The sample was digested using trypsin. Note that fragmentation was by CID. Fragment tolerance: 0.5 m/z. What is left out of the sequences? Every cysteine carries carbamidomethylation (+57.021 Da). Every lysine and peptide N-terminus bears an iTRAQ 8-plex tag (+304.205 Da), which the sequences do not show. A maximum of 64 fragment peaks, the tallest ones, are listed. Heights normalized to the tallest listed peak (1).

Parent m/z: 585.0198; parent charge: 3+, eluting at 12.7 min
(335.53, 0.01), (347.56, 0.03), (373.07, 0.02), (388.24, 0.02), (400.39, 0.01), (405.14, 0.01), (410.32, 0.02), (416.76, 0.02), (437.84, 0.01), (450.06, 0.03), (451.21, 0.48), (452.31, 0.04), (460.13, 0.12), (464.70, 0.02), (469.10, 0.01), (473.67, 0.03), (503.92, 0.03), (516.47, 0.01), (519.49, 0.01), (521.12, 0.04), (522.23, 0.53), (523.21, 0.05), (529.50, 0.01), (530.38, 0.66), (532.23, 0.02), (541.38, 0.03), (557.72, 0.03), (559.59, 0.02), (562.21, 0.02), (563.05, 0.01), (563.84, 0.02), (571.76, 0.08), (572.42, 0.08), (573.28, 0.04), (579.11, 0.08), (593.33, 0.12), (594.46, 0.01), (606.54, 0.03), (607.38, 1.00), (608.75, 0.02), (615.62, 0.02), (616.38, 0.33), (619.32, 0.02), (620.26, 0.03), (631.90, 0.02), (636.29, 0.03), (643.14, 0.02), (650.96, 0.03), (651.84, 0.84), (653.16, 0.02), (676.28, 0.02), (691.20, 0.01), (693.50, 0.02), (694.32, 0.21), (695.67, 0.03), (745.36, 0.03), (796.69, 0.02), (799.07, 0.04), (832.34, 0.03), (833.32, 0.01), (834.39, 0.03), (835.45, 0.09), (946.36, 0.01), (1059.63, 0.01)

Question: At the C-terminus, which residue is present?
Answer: K (lysine).

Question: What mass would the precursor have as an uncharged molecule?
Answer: The m/z less the proton mass (1.00728), all multiplied by 3, is 1752.038 Da.

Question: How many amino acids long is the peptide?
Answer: Residues: 11.

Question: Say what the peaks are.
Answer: b9-H2O(2+) at 607.38, b10(2+) at 651.84, b7(2+) at 530.38, y2 at 522.23, y1 at 451.21, b9(2+) at 616.38, y4 at 694.32, y3 at 593.33, b8-H2O(2+) at 571.76, y2 isotope at 523.21, y1 isotope at 452.31, b6(2+) at 473.67, b4 at 745.36, b5 at 832.34, b6-H2O(2+) at 464.70, y4-H2O at 676.28, y3 isotope at 594.46, b5 isotope at 833.32

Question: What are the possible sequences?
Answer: QAQISNITAAK 0.99

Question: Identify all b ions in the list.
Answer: b4, b5, b6, b7, b9 and b10.

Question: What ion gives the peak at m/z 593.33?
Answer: m/z 593.33 is y3: the last 3 residues (AAK), charge 1+.

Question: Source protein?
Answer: T-complex protein 1 subunit gamma (CCT3, P39077), residues 19 to 29.

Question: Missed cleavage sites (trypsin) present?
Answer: No.